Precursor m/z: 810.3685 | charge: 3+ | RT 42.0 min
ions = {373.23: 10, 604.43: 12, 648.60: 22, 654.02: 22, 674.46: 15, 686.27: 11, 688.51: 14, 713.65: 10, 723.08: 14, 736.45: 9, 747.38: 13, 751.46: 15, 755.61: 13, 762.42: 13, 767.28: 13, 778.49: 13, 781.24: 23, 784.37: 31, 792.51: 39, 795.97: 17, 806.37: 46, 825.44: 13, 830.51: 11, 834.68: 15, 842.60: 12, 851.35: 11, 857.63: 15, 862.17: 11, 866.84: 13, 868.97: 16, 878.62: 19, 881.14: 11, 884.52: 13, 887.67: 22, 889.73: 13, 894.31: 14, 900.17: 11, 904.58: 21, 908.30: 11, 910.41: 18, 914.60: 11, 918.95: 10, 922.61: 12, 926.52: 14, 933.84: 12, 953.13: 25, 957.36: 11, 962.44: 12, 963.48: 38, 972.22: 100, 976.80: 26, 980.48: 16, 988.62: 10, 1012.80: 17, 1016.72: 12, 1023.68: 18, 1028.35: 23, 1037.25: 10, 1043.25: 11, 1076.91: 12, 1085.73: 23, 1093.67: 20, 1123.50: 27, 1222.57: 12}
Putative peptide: DKHRHPEC[+57.0215]FVC[+57.0215]SDC[+57.0215]NINLK
Match confidence: very strong
Mods: carbamidomethylation on C8, carbamidomethylation on C11 and carbamidomethylation on C14
Molecular formula: C100H157N33O32S3
Precursor mass error: +0.1 ppm
Explained intensity: 28%
Bonds covered: 8 of 18
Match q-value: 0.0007
From protein: PDZ and LIM domain protein 3 (PDLIM3, A0A6J0UD35)
Interpreted peaks: {"b9^2+": 604.43, "b10^2+": 654.02, "b5": 674.46, "y14^2+": 878.62, "y8": 963.48, "b15^2+": 972.22, "b16^2+": 1028.35, "b17^2+": 1085.73, "y17^2+": 1093.67, "y9": 1123.50, "y10": 1222.57}

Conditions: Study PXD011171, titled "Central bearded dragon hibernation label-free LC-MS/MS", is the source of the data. The biological material was derived from Pogona vitticeps. The protease here was trypsin. Recorded on Orbitrap Fusion Lumos. Low-resolution MS/MS; allow 0.5 m/z on fragment masses.